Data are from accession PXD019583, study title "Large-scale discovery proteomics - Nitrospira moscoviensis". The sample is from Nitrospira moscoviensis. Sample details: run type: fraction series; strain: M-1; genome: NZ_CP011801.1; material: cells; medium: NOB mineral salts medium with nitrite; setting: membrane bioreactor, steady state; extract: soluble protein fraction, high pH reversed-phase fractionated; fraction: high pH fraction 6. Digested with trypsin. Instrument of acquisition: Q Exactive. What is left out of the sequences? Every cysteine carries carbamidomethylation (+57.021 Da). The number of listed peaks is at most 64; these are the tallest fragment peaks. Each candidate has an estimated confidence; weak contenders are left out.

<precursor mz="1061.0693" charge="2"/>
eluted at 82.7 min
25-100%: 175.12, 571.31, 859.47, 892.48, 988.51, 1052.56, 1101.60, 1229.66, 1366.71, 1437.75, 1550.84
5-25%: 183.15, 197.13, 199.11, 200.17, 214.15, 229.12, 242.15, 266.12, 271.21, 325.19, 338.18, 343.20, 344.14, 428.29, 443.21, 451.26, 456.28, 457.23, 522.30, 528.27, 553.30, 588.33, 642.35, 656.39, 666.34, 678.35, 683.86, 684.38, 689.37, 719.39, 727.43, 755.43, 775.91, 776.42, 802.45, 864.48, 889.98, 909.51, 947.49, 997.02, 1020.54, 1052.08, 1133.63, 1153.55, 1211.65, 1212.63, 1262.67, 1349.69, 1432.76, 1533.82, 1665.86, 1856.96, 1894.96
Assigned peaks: 175.12 = y(1); 200.17 = a(2); 214.15 = int(QI-28); 229.12 = int(DL); 242.15 = int(QI); 266.12 = int(HQ); 325.19 = b(3)-18; 338.18 = y(2); 343.20 = b(3); 344.14 = int(DLD); 428.29 = a(4); 443.21 = int(VDLD); 451.26 = y(3); 456.28 = b(4); 457.23 = int(DLDL); 553.30 = b(5)-18; 571.31 = b(5); 588.33 = y(4); 683.86 = y(11)^2; 689.37 = y(5); 727.43 = a(7); 755.43 = b(7); 802.45 = y(6); 859.47 = y(7); 864.48 = a(8); 889.98 = y(15)^2; 892.48 = b(8); 947.49 = y(16)^2; 988.51 = y(8); 997.02 = y(17)^2; 1020.54 = b(9); 1052.56 = prec-17^2; 1101.60 = y(9); 1133.63 = b(10); 1211.65 = y(10)-18; 1212.63 = y(10)-17; 1229.66 = y(10); 1262.67 = b(11); 1349.69 = y(11)-17; 1366.71 = y(11); 1432.76 = b(13); 1437.75 = y(12); 1533.82 = b(14); 1550.84 = y(13); 1665.86 = y(14)
Proposed peptide: KVDLDLAHQIEGLTHLYR (confidence 0.99)
Molecular formula: C95H153N27O28 | Precursor mass error: -6.5 ppm | Cleavages seen: 17 of 17 | Source protein: DUF3209 domain-containing protein (NITMOv2_1591, A0A0K2GAP3) | Organism: Nitrospira moscoviensis | Precursor neutral mass: 2120.124 Da | Stretches of unproven order: none